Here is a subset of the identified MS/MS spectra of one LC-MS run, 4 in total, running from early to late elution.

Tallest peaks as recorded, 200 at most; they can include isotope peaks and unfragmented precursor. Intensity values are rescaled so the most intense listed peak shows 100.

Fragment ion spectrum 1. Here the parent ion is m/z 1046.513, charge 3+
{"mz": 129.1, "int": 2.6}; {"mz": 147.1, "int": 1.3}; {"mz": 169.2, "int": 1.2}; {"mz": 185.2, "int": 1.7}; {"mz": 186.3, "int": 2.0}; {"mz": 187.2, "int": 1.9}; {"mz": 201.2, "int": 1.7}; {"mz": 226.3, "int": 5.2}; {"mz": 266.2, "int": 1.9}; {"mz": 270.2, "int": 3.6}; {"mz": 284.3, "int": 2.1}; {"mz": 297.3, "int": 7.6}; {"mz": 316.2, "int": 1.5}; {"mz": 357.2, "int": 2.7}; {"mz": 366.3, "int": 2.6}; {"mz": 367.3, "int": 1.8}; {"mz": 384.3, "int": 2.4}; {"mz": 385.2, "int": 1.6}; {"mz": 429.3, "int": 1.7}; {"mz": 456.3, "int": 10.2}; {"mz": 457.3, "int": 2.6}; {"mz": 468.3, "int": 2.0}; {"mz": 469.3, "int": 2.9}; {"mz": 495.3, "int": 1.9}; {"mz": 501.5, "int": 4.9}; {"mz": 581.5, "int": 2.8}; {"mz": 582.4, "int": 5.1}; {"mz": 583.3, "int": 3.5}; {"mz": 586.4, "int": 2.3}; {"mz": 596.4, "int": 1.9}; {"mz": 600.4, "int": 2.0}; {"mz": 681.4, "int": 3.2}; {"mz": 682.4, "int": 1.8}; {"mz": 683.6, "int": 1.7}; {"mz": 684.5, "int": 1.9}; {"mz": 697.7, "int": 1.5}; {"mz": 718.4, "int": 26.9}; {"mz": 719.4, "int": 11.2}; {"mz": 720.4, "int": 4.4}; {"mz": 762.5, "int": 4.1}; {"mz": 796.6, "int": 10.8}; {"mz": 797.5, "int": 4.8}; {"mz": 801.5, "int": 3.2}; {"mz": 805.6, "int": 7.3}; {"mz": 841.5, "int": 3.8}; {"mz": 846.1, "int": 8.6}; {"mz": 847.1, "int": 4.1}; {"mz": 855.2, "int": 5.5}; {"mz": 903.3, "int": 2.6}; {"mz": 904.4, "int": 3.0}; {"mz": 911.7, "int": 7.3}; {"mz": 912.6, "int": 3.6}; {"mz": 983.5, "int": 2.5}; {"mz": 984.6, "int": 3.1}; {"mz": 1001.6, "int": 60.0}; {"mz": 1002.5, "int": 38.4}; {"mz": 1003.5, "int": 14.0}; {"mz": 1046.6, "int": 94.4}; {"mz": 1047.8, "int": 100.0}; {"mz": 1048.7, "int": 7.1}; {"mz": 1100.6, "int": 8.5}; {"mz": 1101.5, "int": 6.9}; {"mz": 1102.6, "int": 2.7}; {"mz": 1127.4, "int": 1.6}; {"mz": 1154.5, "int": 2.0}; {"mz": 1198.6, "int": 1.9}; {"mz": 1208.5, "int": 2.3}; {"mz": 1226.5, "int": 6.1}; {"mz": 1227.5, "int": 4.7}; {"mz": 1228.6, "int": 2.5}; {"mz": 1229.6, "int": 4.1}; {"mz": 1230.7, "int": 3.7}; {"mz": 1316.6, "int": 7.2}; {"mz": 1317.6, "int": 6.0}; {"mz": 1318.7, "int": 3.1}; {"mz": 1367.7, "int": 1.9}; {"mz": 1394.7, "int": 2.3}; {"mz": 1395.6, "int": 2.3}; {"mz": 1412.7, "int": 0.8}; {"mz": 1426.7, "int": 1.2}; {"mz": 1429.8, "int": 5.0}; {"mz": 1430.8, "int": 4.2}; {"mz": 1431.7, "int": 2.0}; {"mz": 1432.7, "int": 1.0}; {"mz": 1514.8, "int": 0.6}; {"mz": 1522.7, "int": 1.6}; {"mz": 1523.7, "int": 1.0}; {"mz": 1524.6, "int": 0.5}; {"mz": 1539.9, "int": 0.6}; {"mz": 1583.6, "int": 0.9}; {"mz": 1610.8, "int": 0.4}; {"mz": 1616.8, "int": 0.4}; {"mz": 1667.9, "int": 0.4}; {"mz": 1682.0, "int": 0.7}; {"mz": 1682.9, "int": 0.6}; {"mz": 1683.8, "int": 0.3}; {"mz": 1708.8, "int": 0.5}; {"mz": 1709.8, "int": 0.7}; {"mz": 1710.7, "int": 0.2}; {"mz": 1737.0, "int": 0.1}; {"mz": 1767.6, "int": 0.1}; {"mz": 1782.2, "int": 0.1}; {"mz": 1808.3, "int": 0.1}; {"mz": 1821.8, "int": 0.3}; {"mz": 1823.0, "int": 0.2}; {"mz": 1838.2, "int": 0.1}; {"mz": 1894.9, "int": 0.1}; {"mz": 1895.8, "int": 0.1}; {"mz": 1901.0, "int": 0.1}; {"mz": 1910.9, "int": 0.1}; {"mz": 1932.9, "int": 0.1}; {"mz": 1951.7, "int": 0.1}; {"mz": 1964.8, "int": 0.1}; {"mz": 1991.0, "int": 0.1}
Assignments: 147.1 y1; 718.4 y7; 1001.6 y10; 501.5 y10++; 1100.6 y11; 1229.6 y12; 1316.6 y13; 1429.8 y14; 456.3 b5; 681.4 b7; 1226.5 b13; 1394.7 b15; 1522.7 b16; 805.6 b17++; 1708.8 b18; 855.2 b18++; 911.7 b19++; 129.1 y1-H2O; 201.2 y2-NH3; 983.5 y10-H2O; 169.2 b2-H2O; 1208.5 b13-H2O; 796.6 b17-H2O++; 846.1 b18-H2O++; 457.3 b5 iso1; 682.4 b7 iso1; 719.4 y7 iso1; 1002.5 y10 iso1; 1101.5 y11 iso1; 1227.5 b13 iso1; 1230.7 y12 iso1; 1317.6 y13 iso1; 1395.6 b15 iso1; 1430.8 y14 iso1; 1523.7 b16 iso1; 1709.8 b18 iso1
Candidate sequences:
1) VSGPDPKPGSNCSPAQSVLSEVPSVPTNGMAK: 0.90

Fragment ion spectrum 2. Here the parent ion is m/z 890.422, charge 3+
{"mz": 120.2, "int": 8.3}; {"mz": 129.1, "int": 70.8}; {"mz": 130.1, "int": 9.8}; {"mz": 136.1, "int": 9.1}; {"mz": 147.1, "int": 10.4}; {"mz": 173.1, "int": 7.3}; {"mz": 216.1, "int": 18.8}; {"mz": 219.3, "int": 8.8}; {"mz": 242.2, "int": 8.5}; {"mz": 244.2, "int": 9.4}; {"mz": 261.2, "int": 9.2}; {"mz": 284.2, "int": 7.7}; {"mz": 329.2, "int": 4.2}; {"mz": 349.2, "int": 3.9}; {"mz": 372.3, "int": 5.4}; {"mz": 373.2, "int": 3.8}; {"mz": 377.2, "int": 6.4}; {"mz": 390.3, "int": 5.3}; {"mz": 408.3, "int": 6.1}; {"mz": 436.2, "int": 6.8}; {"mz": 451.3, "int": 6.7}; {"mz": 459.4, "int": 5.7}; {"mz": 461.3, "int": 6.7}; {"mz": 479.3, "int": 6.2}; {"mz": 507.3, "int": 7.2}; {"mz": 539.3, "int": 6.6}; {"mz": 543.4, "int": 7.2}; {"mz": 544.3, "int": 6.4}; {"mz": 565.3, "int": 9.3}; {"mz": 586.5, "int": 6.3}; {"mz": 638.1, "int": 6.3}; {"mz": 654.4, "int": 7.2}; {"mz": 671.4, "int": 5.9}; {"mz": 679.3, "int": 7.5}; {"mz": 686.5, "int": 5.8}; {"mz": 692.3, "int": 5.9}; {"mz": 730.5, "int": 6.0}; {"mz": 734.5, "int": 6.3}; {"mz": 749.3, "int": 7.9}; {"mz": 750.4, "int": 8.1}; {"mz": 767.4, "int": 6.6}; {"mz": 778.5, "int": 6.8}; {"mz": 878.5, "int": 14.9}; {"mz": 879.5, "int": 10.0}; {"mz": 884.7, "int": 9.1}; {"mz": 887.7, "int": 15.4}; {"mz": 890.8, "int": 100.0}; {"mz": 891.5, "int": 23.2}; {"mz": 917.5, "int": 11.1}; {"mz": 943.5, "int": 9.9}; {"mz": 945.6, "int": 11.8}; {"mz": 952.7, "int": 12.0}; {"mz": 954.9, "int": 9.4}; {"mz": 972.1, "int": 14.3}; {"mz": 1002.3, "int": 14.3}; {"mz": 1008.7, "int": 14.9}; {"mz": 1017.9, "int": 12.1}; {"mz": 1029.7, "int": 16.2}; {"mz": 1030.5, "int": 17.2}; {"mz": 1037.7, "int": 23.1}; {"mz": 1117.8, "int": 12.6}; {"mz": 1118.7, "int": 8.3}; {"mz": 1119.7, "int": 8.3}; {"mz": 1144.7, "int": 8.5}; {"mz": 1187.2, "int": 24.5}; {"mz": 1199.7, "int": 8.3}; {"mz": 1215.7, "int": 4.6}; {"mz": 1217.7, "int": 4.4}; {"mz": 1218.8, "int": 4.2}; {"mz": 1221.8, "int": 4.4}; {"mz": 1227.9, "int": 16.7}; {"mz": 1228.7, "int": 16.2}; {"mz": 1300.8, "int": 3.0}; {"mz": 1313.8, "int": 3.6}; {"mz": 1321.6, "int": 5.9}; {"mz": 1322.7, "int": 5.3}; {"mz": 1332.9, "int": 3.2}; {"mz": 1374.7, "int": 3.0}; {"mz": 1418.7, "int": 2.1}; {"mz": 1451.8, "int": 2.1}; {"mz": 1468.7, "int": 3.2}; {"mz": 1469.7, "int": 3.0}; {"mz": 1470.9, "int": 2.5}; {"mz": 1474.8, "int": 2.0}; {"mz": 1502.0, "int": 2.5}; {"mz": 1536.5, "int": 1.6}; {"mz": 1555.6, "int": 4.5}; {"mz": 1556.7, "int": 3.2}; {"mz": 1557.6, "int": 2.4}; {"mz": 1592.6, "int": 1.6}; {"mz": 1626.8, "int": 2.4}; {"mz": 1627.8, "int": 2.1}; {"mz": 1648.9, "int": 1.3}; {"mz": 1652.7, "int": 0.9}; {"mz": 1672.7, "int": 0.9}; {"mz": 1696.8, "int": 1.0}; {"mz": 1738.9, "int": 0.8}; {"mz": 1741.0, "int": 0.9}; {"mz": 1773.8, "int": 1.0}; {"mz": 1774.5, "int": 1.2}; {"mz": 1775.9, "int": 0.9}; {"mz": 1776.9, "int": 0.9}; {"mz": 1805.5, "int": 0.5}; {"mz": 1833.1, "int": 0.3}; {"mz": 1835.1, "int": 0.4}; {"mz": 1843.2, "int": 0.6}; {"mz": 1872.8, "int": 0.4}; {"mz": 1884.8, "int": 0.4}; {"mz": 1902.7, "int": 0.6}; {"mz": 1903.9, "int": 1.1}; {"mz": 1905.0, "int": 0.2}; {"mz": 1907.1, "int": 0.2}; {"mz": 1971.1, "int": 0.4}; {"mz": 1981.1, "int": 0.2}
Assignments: 147.1 y1; 261.2 y2; 451.3 y4; 565.3 y5; 749.3 y7; 539.3 y10++; 1321.6 y12; 1468.7 y13; 1555.6 y14; 778.5 y14++; 1626.8 y15; 1008.7 y18++; 1117.8 y20++; 1227.9 y22++; 216.1 b2; 436.2 b4; 507.3 b5; 654.4 b6; 767.4 b7; 1592.6 b14; 129.1 y1-H2O; 244.2 y2-NH3; 1451.8 y13-NH3; 750.4 b7-NH3; 730.5 b13-H2O++; 1144.7 b21-H2O++; 408.3 a4; 479.3 a5; 878.5 y8 or b8-H2O; 887.7 y16++ or b16-H2O++; 884.7 precursor-H2O+++; 120.2 F immonium; 136.1 Y immonium; 1322.7 y12 iso1; 1469.7 y13 iso1; 1556.7 y14 iso1; 1627.8 y15 iso1
Candidate sequences:
1) SKGYAFIEFASFEDAKEALNSCNK: 0.90

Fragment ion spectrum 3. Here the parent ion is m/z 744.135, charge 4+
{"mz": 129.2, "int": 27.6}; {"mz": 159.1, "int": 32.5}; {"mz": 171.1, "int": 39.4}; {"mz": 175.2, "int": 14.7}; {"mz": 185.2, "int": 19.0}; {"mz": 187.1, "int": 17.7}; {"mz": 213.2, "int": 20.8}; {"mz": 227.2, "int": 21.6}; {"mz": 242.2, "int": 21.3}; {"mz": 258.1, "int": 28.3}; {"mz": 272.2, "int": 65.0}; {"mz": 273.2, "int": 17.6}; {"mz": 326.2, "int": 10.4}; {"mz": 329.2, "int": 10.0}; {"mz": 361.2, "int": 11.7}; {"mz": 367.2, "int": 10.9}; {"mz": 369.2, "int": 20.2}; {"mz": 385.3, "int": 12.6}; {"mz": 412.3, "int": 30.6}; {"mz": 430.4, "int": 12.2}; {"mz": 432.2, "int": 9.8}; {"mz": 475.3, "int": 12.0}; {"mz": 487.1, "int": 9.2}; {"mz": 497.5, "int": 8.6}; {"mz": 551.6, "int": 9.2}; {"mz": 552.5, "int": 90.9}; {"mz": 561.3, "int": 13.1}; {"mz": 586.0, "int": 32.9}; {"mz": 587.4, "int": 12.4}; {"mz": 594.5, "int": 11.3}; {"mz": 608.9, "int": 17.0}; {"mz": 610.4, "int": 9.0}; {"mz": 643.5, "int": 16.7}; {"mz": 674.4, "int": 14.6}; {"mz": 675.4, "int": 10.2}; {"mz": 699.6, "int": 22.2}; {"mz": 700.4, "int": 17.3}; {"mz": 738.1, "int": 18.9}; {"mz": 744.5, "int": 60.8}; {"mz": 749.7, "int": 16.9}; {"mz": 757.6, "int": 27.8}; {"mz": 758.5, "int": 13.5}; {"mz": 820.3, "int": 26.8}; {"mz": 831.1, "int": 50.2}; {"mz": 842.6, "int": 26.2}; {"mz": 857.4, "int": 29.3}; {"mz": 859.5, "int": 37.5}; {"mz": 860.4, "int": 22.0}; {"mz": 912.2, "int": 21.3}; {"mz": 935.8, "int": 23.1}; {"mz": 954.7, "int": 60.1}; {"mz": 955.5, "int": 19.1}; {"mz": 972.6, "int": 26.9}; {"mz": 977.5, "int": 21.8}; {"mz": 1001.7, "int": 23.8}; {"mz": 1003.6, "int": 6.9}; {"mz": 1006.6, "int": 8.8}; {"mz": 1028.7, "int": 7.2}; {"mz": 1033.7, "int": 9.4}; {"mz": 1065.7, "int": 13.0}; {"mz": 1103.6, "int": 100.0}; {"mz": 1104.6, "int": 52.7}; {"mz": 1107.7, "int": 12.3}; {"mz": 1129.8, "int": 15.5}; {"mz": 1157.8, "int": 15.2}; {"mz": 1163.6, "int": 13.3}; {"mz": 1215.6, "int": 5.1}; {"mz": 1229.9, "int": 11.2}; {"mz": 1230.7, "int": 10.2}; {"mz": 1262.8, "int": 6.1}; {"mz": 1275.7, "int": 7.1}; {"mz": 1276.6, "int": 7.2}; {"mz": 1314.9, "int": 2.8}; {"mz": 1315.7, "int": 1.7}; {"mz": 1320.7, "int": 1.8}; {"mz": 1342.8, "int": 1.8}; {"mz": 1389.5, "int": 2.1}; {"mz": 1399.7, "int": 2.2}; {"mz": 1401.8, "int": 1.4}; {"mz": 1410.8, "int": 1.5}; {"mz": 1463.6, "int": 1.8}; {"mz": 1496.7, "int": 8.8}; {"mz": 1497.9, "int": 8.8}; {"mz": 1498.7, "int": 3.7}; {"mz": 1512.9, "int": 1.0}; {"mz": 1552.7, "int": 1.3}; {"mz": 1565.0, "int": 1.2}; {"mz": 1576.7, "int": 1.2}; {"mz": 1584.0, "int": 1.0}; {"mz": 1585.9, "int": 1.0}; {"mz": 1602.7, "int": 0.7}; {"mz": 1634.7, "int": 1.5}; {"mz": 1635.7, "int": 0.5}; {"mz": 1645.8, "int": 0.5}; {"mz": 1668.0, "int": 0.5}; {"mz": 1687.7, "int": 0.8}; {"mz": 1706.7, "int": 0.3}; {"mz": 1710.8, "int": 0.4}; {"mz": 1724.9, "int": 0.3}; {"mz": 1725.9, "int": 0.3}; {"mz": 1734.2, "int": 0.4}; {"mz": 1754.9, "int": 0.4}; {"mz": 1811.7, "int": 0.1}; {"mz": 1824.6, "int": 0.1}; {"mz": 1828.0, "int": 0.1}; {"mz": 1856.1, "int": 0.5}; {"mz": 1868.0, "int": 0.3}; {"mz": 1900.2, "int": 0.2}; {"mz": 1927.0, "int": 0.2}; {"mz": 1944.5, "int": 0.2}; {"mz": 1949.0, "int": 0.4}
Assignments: 367.2 y3; 561.3 y5; 674.4 y6; 859.5 y8; 430.4 y8++; 972.6 y9; 1399.7 y13; 1496.7 y14; 912.2 y17++; 1033.7 y19++; 1157.8 y21++; 1262.8 y23++; 159.1 b2; 1001.7 b19++; 129.2 y1-H2O; 955.5 y9-NH3; 329.2 b4-H2O; 432.2 b5-H2O; 487.1 y9++ or y4-NH3; 860.4 y8 iso1; 1497.9 y14 iso1
Candidate sequences:
1) ASSTCPLTFENVKVPEANILGQIGHGYK: 0.90

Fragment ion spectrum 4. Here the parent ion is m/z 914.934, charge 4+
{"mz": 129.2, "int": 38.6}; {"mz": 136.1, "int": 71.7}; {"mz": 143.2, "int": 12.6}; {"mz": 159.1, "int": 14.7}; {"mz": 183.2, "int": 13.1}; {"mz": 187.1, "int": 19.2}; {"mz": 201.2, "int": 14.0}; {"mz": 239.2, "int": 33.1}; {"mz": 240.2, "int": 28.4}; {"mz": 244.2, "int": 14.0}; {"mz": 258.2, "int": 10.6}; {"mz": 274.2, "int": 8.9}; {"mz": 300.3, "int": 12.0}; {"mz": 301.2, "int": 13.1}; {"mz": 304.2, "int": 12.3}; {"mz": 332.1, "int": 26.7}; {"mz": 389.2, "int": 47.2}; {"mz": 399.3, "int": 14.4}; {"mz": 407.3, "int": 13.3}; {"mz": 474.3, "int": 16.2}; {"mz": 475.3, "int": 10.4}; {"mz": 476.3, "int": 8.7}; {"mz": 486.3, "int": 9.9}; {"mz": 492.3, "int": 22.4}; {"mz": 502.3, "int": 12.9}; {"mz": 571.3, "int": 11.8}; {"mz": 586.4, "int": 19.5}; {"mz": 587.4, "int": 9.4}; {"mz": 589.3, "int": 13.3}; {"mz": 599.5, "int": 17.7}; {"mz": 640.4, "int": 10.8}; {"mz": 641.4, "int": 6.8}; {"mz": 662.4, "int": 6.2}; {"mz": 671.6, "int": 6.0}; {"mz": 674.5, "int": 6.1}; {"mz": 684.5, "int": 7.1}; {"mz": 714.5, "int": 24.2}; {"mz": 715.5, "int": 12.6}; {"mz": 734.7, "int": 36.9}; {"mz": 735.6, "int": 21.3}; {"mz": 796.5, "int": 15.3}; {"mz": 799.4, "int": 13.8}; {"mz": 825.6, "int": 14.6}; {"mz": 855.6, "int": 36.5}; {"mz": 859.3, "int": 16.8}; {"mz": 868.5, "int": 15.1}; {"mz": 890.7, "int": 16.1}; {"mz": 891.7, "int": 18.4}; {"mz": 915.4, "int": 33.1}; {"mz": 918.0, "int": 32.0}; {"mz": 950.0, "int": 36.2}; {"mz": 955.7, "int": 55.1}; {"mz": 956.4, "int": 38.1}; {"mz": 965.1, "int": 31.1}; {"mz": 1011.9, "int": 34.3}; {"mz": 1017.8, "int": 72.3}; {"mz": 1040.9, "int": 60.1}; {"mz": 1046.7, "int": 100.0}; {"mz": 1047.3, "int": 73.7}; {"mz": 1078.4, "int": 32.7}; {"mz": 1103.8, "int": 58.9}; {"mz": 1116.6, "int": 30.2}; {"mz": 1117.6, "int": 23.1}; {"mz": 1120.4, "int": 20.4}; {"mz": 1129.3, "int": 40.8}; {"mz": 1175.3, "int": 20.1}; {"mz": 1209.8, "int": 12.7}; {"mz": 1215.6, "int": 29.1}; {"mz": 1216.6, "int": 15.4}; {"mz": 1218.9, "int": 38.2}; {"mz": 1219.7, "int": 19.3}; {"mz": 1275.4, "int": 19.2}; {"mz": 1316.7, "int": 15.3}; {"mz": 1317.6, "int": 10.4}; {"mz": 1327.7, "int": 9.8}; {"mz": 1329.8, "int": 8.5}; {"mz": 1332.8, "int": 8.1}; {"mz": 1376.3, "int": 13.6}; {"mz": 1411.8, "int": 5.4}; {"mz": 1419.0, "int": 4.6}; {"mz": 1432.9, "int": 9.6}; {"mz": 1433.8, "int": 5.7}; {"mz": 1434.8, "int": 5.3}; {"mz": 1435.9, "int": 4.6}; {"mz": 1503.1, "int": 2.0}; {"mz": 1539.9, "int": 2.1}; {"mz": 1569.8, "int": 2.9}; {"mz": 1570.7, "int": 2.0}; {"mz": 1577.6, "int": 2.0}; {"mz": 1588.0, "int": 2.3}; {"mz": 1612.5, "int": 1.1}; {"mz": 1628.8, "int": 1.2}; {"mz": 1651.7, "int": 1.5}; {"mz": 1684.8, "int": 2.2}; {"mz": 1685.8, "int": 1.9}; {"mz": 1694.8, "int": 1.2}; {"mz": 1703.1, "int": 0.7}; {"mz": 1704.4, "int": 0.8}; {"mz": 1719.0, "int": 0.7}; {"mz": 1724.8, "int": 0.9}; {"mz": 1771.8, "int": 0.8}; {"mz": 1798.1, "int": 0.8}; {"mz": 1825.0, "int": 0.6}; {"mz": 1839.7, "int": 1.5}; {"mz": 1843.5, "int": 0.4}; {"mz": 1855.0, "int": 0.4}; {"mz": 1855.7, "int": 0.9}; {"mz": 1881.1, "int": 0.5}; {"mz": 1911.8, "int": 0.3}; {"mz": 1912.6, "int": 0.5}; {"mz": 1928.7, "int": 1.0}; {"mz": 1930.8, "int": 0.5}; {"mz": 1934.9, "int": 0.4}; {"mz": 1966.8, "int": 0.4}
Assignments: 244.2 y2; 301.2 y3; 486.3 y5; 599.5 y6; 300.3 y6++; 714.5 y7; 1116.6 y10; 1215.6 y11; 1316.7 y12; 965.1 y18++; 1078.4 y20++; 1175.3 y22++; 1218.9 y23++; 1275.4 y24++; 1432.9 y27++; 955.7 y27+++; 1017.8 y28+++; 1046.7 y29+++; 187.1 b2; 407.3 b4; 304.2 b6++; 129.2 y1-H2O; 1209.8 y23-H2O++; 332.1 b3-H2O; 389.2 b4-H2O; 502.3 b5-H2O; 589.3 b6-H2O; 492.3 a5; 1588.0 a15; 136.1 Y immonium; 159.1 W immonium; 715.5 y7 iso1; 1117.6 y10 iso1; 1216.6 y11 iso1; 1317.6 y12 iso1
Candidate sequences:
1) EGYGLSWNSNLSGHLLSASDDHTVCLWDINAGPK: 0.90

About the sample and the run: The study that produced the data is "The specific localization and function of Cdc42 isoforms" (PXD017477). Species sampled: Homo sapiens. The sample: strain: HEK; material: cell lysate; extract: GFP-Trap immunoprecipitation, on-bead trypsin/LysC digest; time: 2 days after transfection. The sample was digested using trypsin. Note that the data were acquired on Orbitrap Fusion with HCD fragmentation. Fragment tolerance: 0.5 m/z.